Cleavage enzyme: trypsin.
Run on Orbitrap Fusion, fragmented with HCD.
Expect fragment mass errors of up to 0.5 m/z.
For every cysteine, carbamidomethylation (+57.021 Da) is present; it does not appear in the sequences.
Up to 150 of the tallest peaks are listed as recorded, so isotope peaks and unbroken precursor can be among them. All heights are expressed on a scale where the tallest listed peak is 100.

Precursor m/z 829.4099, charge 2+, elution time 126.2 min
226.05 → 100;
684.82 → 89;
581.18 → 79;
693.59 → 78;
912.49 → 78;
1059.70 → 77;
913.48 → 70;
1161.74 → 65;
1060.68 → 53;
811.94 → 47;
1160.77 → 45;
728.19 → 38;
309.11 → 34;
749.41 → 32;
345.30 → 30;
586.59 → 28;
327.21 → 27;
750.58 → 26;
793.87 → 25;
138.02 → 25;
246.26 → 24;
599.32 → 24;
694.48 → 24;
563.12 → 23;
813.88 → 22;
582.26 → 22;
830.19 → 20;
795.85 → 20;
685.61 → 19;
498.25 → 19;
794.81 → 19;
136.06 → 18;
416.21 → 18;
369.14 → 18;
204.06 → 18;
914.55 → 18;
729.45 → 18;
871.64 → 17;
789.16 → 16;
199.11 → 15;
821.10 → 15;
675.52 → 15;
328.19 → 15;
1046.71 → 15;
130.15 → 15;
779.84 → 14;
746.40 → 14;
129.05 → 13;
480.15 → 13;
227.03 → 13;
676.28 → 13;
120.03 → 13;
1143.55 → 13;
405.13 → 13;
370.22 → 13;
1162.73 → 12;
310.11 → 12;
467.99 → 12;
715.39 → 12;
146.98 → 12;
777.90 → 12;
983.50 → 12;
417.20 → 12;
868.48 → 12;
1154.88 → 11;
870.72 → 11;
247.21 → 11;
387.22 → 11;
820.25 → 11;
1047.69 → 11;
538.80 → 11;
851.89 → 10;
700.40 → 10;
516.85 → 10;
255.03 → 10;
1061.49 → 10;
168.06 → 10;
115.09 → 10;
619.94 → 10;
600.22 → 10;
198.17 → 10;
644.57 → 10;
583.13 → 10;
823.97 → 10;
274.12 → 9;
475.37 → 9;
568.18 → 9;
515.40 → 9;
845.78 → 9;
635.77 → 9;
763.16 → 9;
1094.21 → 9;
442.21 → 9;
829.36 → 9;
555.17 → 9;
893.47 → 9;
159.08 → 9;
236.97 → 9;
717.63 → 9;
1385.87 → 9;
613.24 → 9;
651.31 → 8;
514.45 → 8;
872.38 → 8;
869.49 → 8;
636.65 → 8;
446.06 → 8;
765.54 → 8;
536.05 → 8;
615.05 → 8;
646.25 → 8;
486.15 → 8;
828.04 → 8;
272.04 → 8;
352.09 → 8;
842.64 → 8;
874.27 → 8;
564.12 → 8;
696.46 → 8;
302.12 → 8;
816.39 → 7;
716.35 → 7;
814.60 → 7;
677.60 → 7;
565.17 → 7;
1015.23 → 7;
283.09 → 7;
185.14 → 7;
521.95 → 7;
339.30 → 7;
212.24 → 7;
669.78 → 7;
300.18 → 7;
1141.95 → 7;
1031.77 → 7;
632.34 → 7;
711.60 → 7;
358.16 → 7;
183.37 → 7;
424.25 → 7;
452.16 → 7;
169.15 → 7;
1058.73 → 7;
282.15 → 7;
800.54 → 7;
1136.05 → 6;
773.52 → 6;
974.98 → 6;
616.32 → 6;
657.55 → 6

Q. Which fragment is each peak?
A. 120.03 F immonium; 130.15 a1+ or y1-NH3+; 136.06 Y immonium; 246.26 y2+; 345.30 y3+; 352.09 b3-H2O+; 370.22 b3+; 416.21 y4+; 498.25 b4+; 515.40 y5+; 581.18 y10++; 586.59 y6+; 599.32 b5+; 600.22 b5+ isotope; 693.59 y12++; 746.40 b6+; 749.41 y7+; 912.49 y8+; 1059.70 y9+; 1060.68 y9+ isotope; 1143.55 b9+; 1160.77 y10+; 1385.87 y12+

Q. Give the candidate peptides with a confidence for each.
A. (fo)-EDPQTFYYAVAVVK (good)

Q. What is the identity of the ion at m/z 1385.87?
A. The annotation at m/z 1385.87 is y12+, which stands for the last 12 residues (PQTFYYAVAVVK), charge 1+.